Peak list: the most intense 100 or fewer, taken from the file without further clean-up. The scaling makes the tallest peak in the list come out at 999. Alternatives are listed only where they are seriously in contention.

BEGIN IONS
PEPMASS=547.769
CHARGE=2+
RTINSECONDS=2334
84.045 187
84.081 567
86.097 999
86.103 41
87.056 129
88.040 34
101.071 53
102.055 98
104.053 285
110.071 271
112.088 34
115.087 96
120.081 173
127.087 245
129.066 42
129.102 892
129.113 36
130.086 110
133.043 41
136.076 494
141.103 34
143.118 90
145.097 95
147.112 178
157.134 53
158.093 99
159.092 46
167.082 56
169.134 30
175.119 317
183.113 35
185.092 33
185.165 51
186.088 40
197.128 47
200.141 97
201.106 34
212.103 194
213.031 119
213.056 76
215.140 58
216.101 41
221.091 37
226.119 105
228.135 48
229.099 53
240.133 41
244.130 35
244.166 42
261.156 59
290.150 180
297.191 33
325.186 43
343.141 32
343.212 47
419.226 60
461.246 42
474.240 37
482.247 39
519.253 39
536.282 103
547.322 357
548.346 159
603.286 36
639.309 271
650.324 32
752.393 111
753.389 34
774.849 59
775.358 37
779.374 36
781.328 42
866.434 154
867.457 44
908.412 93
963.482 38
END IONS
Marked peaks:
- 147.112: y1 +K
- 261.156: y2 +N
- 419.226: y4 +GT
- 639.309: y6 +GY
- 752.393: y7 +I
- 866.434: y8 +N
- 963.482: y9 +P
- 482.247: y9^2+
- 229.099: b2 +MP
- 343.141: b3 +N
- 129.102: y1-18
- 130.086: y1-17
- 244.130: y2-17
- 201.106: a2
- 325.186: internal PNI
- 84.081: imm(K-17)
- 86.097: imm(L/I)
- 87.056: imm(N)
- 104.053: imm(M)
- 136.076: imm(Y)
Call: MPNIGYGTNK 0.99
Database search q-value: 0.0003; Source protein: 60S ribosomal protein L32 (DPMN_000925, A0A9D4MJ77); Protein positions: 55-64; Species: Dreissena polymorpha

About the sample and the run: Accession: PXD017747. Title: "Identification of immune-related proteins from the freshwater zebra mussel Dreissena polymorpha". The sample was sourced from Dreissena polymorpha. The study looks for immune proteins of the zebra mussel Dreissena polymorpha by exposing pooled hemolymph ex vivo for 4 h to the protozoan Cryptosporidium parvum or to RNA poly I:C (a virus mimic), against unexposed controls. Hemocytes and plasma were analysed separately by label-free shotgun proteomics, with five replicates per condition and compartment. Digestion protease: trypsin. For these measurements the instrument was Q Exactive HF.